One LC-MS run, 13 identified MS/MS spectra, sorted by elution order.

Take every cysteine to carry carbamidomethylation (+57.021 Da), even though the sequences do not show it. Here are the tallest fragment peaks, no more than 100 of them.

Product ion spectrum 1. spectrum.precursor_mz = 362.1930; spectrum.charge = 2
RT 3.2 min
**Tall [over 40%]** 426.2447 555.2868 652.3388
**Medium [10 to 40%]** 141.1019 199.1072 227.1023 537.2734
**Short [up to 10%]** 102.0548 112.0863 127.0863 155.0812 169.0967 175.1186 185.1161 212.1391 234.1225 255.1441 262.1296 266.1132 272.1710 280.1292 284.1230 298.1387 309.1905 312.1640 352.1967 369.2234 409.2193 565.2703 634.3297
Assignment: APEGPPR - 99%
Formula: C31H50N10O10
Precursor error: +0.4 ppm
Matched intensity: 97%
Cleavages seen: 6 of 6
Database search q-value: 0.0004
Stretches of unproven order: none
Peak assignments:
immonium E 102.0548
immonium R-NH3 112.0863
internal GP-CO 127.0863
a2 141.1019
internal GP 155.0812
b2 169.0967
y1 175.1186
internal PE-CO 199.1072
internal PE 227.1023
y2-NH3 255.1441
internal PEG-H2O 266.1132
y2 272.1710
b3-H2O 280.1292
internal PEG 284.1230
b3 298.1387
y3-NH3 352.1967
y3 369.2234
y4-NH3 409.2193
y4 426.2447
y5-H2O 537.2734
y5 555.2868
y6-H2O 634.3297
y6 652.3388

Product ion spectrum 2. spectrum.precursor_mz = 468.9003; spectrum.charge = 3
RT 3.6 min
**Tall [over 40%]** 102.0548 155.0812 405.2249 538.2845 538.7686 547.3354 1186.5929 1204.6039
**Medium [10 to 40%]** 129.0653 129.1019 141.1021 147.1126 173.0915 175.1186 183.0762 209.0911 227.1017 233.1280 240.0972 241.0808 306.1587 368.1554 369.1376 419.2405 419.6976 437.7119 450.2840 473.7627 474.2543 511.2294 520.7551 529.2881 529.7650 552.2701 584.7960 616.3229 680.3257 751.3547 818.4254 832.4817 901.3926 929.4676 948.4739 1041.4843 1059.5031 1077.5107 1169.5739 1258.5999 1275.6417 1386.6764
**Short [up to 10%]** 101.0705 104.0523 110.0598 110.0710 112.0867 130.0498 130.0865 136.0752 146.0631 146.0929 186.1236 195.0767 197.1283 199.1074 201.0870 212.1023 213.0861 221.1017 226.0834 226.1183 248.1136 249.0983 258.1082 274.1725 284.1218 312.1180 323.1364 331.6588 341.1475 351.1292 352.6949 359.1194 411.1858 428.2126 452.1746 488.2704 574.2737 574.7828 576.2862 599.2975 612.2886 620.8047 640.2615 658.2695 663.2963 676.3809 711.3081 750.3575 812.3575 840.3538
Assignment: EAEENREPFRK - 99%
Formula: C59H93N19O21
Precursor error: -0.2 ppm
Matched intensity: 40%
Cleavages seen: 9 of 10
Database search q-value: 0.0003
Stretches of unproven order: F9-R10
Peak assignments:
a1 102.0548
immonium R-NH3 112.0867
y1-H2O 129.1019
y1-NH3 130.0865
y1 147.1126
a2 173.0915
b2-H2O 183.0762
b2 201.0870
y4++ 274.1725
b3-H2O 312.1180
y3 450.2840
y7++ 473.7627
y8-H2O++ 529.2881
y8-NH3++ 529.7650
y8++ 538.2845
y4 547.3354
y5 676.3809
b6-H2O 711.3081
y6 832.4817
b7-H2O 840.3538
y9-H2O 1186.5929
y9 1204.6039
b10 1258.5999
y10 1275.6417

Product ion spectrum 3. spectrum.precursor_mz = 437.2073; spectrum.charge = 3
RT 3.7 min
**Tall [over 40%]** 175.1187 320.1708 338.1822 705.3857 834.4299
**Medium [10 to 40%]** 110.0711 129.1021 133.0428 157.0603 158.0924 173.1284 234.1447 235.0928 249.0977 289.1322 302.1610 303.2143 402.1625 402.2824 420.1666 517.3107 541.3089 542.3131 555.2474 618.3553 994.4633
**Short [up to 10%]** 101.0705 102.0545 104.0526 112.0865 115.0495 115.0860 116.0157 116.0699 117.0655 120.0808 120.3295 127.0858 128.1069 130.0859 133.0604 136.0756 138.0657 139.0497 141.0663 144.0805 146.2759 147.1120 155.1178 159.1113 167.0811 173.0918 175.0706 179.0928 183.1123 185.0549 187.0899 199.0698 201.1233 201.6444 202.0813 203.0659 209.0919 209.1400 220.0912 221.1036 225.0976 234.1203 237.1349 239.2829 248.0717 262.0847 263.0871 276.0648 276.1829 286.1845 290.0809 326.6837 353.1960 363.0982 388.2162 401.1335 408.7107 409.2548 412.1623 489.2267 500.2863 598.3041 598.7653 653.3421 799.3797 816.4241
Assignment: LSDCESTDVKR - 99%
Formula: C51H88N16O22S
Precursor error: +1.6 ppm
Matched intensity: 49%
Cleavages seen: 10 of 10
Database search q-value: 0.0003
Stretches of unproven order: none
Peak assignments:
immonium E 102.0545
immonium R-NH3 112.0865
immonium C(cam) 133.0428
y1-NH3 158.0924
a2 173.1284
internal SD-CO 175.0706
y1 175.1187
b2-H2O 183.1123
internal SD-H2O 185.0549
b2 201.1233
y3++ 201.6444
internal SD 203.0659
internal DC-CO 248.0717
internal CE-CO 262.0847
internal DC 276.0648
y2-NH3 286.1845
internal CE 290.0809
y2 303.2143
y6++ 353.1960
internal SDC 363.0982
y3 402.2824
y7-H2O++ 408.7107
y8-NH3++ 489.2267
y4-NH3 500.2863
y4 517.3107
y9++ 555.2474
y10++ 598.7653
y5 618.3553
y6 705.3857
y7-H2O 816.4241
y7 834.4299
y8 994.4633

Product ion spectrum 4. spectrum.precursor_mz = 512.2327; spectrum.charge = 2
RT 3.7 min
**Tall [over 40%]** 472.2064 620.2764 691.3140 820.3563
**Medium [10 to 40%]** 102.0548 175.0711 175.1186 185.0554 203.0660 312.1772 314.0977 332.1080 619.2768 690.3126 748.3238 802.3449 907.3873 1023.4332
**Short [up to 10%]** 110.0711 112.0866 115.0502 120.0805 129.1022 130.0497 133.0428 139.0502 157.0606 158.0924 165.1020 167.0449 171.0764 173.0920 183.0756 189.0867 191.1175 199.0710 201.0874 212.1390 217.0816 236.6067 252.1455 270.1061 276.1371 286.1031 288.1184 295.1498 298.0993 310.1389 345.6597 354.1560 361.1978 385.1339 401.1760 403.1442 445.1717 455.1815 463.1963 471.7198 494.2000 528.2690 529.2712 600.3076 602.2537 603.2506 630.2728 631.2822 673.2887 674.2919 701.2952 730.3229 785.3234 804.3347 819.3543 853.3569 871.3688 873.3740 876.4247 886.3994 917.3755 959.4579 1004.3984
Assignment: M(+15.99)KEEEWR - 90%
Formula: C43H66N12O15S
Precursor error: +1.7 ppm
Matched intensity: 13%
Cleavages seen: 5 of 6
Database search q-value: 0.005
Stretches of unproven order: none
Peak assignments:
immonium E 102.0548
immonium R-NH3 112.0866
y1-NH3 158.0924
y1 175.1186
b2-CH4SO 212.1390
b2 276.1371
y2 361.1978
y4-NH3 602.2537
y4 619.2768
y5 748.3238
y6 876.4247
Another precursor seems to contribute: DSEAFCHR, charge 2, m/z 511.21; its peaks: b2 203.0660, y2 312.1772, b3 332.1080, b4 403.1442, y3 472.2064, y5 690.3126, y6 819.3543

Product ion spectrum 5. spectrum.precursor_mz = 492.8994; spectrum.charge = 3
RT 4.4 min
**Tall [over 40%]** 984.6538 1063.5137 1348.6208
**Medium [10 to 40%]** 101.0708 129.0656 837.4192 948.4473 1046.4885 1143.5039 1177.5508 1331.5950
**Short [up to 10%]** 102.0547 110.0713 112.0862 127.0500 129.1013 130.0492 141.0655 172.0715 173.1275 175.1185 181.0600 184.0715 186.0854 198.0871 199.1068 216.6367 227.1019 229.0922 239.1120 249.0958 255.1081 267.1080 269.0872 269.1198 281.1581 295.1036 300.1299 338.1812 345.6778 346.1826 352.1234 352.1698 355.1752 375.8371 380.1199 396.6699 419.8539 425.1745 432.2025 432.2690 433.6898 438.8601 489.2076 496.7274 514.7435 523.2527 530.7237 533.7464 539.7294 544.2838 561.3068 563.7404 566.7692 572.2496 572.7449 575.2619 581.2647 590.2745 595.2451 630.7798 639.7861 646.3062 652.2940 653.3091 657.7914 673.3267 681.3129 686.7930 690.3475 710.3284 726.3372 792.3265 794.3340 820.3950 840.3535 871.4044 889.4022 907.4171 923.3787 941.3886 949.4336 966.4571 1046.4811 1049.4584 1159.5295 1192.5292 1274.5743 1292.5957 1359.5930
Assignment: GAGNNPEFEETRR - 99%
Formula: C60H93N21O23
Precursor error: +0.7 ppm
Matched intensity: 63%
Cleavages seen: 11 of 12
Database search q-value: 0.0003
Stretches of unproven order: T11-R12
Peak assignments:
a2 101.0708
immonium E 102.0547
immonium R-NH3 112.0862
b2 129.0656
internal GN 172.0715
y1 175.1185
b3 186.0854
internal PE-CO 199.1068
y3++ 216.6367
internal PE 227.1019
internal NN 229.0922
y4++ 281.1581
b4 300.1299
y5++ 345.6778
y3 432.2690
y8-H2O++ 523.2527
y4-NH3 544.2838
y4 561.3068
y10++ 646.3062
y5-NH3 673.3267
y5 690.3475
y12++ 710.3284
y6-NH3 820.3950
y6 837.4192
y7-H2O 948.4473
y7-NH3 949.4336
y7 966.4571
y8-NH3 1046.4885
y8 1063.5137
y9-H2O 1159.5295
y9 1177.5508
y10-NH3 1274.5743
y11-NH3 1331.5950
y11 1348.6208

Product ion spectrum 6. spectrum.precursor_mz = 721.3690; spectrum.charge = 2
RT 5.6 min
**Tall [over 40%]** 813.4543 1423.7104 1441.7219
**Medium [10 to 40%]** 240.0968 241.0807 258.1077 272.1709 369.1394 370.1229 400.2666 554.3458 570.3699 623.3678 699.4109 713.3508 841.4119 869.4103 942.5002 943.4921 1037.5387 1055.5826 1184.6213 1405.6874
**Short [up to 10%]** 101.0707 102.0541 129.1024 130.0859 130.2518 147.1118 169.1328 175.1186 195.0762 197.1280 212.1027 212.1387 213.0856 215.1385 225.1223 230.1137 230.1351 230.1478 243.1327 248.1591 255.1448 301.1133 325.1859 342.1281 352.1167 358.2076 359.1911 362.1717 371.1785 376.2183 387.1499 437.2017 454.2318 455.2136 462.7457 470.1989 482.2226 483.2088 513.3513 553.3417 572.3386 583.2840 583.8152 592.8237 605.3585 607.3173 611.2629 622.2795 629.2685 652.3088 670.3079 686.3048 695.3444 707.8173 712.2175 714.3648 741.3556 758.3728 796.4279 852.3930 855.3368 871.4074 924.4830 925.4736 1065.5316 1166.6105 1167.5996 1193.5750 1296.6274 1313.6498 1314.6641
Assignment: QEELENEGLKPR - 99%
Formula: C60H100N18O23
Precursor error: +1.8 ppm
Matched intensity: 52%
Cleavages seen: 10 of 11
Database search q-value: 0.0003
Stretches of unproven order: Q1-E2
Peak assignments:
a1 101.0707
immonium E 102.0541
y1 175.1186
internal EL-CO 215.1385
internal EL-H2O 225.1223
a2 230.1137
b2-H2O 240.0968
b2-NH3 241.0807
internal EL 243.1327
y2-NH3 255.1448
b2 258.1077
y2 272.1709
internal NEG 301.1133
b3-H2O 369.1394
b3-NH3 370.1229
b3 387.1499
y3 400.2666
y8-H2O++ 462.7457
b4-H2O 482.2226
b4-NH3 483.2088
y4 513.3513
y5-NH3 553.3417
y5 570.3699
y10-H2O++ 583.8152
b5-H2O 611.2629
b5 629.2685
y6 699.4109
y7-NH3 796.4279
y7 813.4543
b7-NH3 855.3368
y8-H2O 924.4830
y8-NH3 925.4736
y8 942.5002
y9 1055.5826
y10-H2O 1166.6105
y10-NH3 1167.5996
y10 1184.6213
y11-NH3 1296.6274
precursor 1441.7219

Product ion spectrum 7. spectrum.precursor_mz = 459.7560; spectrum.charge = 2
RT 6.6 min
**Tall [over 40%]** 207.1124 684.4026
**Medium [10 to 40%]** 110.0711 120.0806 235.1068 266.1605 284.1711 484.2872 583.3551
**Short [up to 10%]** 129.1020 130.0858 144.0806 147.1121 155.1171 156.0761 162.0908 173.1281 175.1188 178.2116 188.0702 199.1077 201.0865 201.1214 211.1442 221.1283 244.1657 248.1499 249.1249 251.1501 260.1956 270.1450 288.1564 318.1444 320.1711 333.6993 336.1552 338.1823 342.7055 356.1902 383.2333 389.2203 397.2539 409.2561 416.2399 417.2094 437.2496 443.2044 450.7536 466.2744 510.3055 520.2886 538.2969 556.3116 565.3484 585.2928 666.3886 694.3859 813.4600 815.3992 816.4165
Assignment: SFTVSLHK - 99%
Formula: C42H67N11O12
Precursor error: +0.4 ppm
Matched intensity: 85%
Cleavages seen: 7 of 7
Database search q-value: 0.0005
Stretches of unproven order: none
Peak assignments:
immonium H 110.0711
immonium F 120.0806
y1-H2O 129.1020
y1-NH3 130.0858
y1 147.1121
internal TV-CO 173.1281
internal TV 201.1214
a2 207.1124
internal FT-CO 221.1283
b2 235.1068
internal FT 249.1249
internal LH 251.1501
y2-H2O 266.1605
internal TVS-H2O 270.1450
y2 284.1711
internal TVS 288.1564
b3-H2O 318.1444
internal SLH-H2O 320.1711
y6-H2O++ 333.6993
b3 336.1552
internal SLH 338.1823
y6++ 342.7055
y3 397.2539
y7++ 416.2399
b4-H2O 417.2094
internal VSLH 437.2496
precursor-H2O++ 450.7536
y4-H2O 466.2744
y4 484.2872
y5-H2O 565.3484
y5 583.3551
y6-H2O 666.3886
y6 684.4026
y7-H2O 813.4600

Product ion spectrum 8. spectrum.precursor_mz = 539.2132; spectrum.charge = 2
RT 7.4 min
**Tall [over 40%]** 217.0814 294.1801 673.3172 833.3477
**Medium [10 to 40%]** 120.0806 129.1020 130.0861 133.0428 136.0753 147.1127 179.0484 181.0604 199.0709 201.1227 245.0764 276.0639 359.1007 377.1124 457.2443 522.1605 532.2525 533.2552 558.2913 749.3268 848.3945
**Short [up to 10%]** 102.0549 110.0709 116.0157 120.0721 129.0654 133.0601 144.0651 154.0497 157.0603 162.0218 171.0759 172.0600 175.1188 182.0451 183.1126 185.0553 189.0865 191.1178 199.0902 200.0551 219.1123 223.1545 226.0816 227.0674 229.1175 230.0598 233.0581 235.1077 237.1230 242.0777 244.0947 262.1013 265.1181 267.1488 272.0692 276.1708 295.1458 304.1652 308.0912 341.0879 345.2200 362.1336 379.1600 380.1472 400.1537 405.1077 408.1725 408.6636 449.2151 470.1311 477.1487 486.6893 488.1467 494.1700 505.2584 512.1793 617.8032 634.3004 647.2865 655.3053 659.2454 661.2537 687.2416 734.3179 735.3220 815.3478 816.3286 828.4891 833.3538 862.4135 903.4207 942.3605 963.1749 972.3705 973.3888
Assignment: DECDTYFK - 99%
Formula: C46H64N10O18S
Precursor error: -0.2 ppm
Matched intensity: 61%
Cleavages seen: 6 of 7
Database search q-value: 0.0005
Stretches of unproven order: D1-E2
Peak assignments:
immonium E 102.0549
immonium F 120.0806
y1-H2O 129.1020
y1-NH3 130.0861
immonium C(cam) 133.0428
immonium Y 136.0753
y1 147.1127
a2 217.0814
b2-H2O 227.0674
internal TY-CO 237.1230
b2 245.0764
internal TY 265.1181
internal CD 276.0639
y2-H2O 276.1708
y2 294.1801
internal DTY-H2O 362.1336
a3 377.1124
internal DTY 380.1472
b3 405.1077
y6-H2O++ 408.1725
y6-NH3++ 408.6636
y3 457.2443
y4 558.2913
y5-H2O 655.3053
y5 673.3172
y6-NH3 816.3286
y6 833.3477

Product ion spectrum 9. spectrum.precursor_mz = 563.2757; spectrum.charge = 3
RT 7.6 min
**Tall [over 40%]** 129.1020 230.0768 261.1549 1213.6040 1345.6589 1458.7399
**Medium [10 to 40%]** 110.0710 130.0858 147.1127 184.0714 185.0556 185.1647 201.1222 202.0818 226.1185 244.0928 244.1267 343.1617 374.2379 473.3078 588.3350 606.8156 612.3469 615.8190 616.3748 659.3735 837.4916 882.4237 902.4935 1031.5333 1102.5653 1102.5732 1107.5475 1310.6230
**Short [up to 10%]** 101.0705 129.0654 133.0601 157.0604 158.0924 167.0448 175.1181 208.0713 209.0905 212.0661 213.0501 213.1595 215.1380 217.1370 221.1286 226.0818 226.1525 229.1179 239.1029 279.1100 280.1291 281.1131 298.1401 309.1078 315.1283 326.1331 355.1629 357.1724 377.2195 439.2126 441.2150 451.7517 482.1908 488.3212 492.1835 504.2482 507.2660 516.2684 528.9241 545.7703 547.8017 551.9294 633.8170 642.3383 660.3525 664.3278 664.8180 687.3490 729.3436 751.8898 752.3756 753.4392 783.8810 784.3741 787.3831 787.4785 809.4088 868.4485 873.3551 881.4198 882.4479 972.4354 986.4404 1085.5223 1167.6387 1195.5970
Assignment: NDLDQAEDKADVLNK - 99%
Formula: C69H114N20O29
Precursor error: -0.5 ppm
Matched intensity: 57%
Cleavages seen: 13 of 14
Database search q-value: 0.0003
Stretches of unproven order: D8-K9
Peak assignments:
immonium Q 101.0705
y1-H2O 129.1020
y1-NH3 130.0858
y1 147.1127
internal VL-CO 185.1647
internal DL-CO 201.1222
a2 202.0818
b2-H2O 212.0661
b2-NH3 213.0501
internal VL 213.1595
internal DL 229.1179
b2 230.0768
internal DQ 244.0928
y2-NH3 244.1267
y2 261.1549
internal DQA 315.1283
b3-NH3 326.1331
b3 343.1617
y3 374.2379
y8++ 451.7517
y4 473.3078
y9-H2O++ 507.2660
y9++ 516.2684
y5 588.3350
y11-H2O++ 606.8156
y11++ 615.8190
y6-NH3 642.3383
y6 659.3735
y12-H2O++ 664.3278
y12-NH3++ 664.8180
y14++ 787.3831
y8 902.4935
y9 1031.5333
y10 1102.5732
y11-NH3 1213.6040
y12 1345.6589
y13 1458.7399

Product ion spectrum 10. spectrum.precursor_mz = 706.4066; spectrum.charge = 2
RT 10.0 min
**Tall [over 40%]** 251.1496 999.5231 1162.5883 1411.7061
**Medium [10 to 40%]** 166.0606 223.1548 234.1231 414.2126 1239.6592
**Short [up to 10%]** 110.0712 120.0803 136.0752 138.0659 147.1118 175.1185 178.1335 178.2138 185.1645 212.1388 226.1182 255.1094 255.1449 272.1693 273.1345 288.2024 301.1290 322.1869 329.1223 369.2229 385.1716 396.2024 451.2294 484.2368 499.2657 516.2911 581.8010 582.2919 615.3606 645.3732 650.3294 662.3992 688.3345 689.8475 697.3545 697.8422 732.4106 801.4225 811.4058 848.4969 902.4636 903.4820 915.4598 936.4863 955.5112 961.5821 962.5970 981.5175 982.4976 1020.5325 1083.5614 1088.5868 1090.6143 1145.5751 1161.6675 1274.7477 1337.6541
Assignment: HLAELSVPPVPPR - 99%
Formula: C65H106N18O17
Precursor error: +0.2 ppm
Matched intensity: 26%
Cleavages seen: 9 of 12
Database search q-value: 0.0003
Stretches of unproven order: S6-V7, P8-V10
Peak assignments:
immonium H 110.0712
y1 175.1185
a2 223.1548
b2 251.1496
y2-NH3 255.1449
y2 272.1693
b3 322.1869
y3 369.2229
b4 451.2294
y6-NH3 645.3732
y6 662.3992
b7-H2O 732.4106
y8 848.4969
y9 961.5821
y10 1090.6143
y11 1161.6675
y12 1274.7477
Another precursor seems to contribute: LHYPTGEVPFPR, charge 2, m/z 706.87; its peaks: b3 414.2126, y4 516.2911, y5 615.3606, y7 801.4225, y9 999.5231, y10 1162.5883

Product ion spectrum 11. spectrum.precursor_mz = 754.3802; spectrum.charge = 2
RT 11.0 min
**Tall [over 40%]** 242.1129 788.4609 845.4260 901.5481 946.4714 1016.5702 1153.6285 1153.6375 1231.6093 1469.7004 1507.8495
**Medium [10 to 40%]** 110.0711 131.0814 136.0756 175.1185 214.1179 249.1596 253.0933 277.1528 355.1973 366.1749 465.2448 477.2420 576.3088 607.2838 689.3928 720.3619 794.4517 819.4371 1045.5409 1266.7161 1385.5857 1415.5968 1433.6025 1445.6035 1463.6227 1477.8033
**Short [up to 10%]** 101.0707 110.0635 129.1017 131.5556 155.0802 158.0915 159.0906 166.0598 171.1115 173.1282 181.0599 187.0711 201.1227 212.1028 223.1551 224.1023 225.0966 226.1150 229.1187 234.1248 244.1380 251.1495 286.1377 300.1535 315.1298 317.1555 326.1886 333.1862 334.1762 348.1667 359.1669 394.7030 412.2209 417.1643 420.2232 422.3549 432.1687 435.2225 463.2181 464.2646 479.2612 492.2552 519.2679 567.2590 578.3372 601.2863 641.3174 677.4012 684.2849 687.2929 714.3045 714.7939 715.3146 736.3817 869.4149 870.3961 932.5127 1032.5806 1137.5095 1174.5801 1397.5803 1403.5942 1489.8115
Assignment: YLGEVTGPATWSAR - 99%
Formula: C68H102N18O21
Precursor error: -0.6 ppm
Matched intensity: 24%
Cleavages seen: 9 of 13
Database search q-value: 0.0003
Stretches of unproven order: Y1-L2, P8-T10, S12-A13
Peak assignments:
immonium Y 136.0756
y1-NH3 158.0915
immonium W 159.0906
y1 175.1185
a2 249.1596
b2 277.1528
internal GEV 286.1377
internal LGE 300.1535
y3 333.1862
b3 334.1762
internal VTGP 355.1973
y7++ 394.7030
a4 435.2225
b4 463.2181
y4 519.2679
b7 720.3619
y8 845.4260
y9 946.4714
y10 1045.5409
y11 1174.5801
y12 1231.6093

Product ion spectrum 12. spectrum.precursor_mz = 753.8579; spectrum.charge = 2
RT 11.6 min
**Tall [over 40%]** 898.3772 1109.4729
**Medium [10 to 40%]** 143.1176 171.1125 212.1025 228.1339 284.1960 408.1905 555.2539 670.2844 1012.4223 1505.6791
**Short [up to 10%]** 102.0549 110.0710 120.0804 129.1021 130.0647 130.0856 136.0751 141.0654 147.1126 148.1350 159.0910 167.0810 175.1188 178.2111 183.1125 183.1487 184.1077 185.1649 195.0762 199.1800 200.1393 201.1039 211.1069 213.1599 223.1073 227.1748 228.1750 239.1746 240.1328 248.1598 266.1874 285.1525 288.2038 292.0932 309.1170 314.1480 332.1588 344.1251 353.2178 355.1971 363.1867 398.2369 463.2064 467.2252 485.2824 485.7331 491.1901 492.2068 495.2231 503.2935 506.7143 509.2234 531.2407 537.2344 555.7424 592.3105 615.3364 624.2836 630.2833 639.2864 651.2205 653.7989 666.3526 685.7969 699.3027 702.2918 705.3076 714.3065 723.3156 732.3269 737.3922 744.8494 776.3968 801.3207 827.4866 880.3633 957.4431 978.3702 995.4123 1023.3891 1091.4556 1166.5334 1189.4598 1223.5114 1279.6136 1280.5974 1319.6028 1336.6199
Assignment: AVLNPNPMDFCTK - 99%
Formula: C65H103N17O20S2
Precursor error: +0.4 ppm
Matched intensity: 65%
Cleavages seen: 11 of 12
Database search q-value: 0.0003
Stretches of unproven order: A1-V2
Peak assignments:
immonium F 120.0804
y1-H2O 129.1021
y1-NH3 130.0856
a2 143.1176
y1 147.1126
b2 171.1125
internal NP-CO 184.1077
internal VL-CO 185.1649
internal LN-CO 200.1393
internal NP 212.1025
internal VL 213.1599
internal LN 228.1339
y2 248.1598
b3-H2O 266.1874
b3 284.1960
internal PMD 344.1251
b4 398.2369
y3 408.1905
y8++ 506.7143
y4 555.2539
b6-NH3 592.3105
internal PMDFC 651.2205
y5 670.2844
internal PNPMDF 702.2918
precursor-H2O++ 744.8494
y6 801.3207
y7-H2O 880.3633
y7 898.3772
y8 1012.4223
y9-H2O 1091.4556
y9 1109.4729
y10 1223.5114

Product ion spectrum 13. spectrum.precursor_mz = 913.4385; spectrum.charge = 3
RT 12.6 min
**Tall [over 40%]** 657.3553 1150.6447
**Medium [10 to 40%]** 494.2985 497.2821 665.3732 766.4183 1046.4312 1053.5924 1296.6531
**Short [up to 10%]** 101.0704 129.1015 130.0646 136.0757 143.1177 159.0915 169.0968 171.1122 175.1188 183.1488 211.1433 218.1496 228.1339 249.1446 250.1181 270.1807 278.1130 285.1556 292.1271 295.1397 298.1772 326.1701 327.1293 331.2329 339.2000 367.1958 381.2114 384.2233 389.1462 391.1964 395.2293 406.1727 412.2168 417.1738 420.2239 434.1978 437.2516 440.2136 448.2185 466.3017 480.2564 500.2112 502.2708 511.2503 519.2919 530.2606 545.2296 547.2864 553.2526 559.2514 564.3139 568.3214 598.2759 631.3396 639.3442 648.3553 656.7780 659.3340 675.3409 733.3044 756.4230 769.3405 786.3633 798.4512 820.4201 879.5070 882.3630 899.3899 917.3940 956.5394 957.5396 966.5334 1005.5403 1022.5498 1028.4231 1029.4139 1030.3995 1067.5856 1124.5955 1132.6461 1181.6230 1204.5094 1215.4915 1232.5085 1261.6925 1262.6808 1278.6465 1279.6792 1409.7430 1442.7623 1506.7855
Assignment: QNAHFSTMEWPIDGGTSLTPAPPQR - 99%
Formula: C120H180N34O38S
Precursor error: +0.7 ppm
Matched intensity: 30%
Cleavages seen: 17 of 24
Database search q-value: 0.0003
Stretches of unproven order: Q1-F5, S6-T7, P22-Q24
Peak assignments:
a1 101.0704
immonium W 159.0915
y1 175.1188
y4++ 249.1446
internal PID 326.1701
internal TPAP 367.1958
internal PIDGG 440.2136
y4-NH3 480.2564
y4 497.2821
y5 568.3214
b5 598.2759
y6-NH3 648.3553
b11-NH3++ 656.7780
y6 665.3732
y7 766.4183
b7 786.3633
y8 879.5070
b8-H2O 899.3899
b8 917.3940
y9 966.5334
b9-H2O 1028.4231
b9-NH3 1029.4139
b9 1046.4312
y10 1067.5856
y11 1124.5955
y12 1181.6230
b10-NH3 1215.4915
b10 1232.5085
y13-H2O 1278.6465
y13 1296.6531
y14 1409.7430
y15 1506.7855

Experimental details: The protease used was trypsin. Acquisition was done on Orbitrap Fusion Lumos.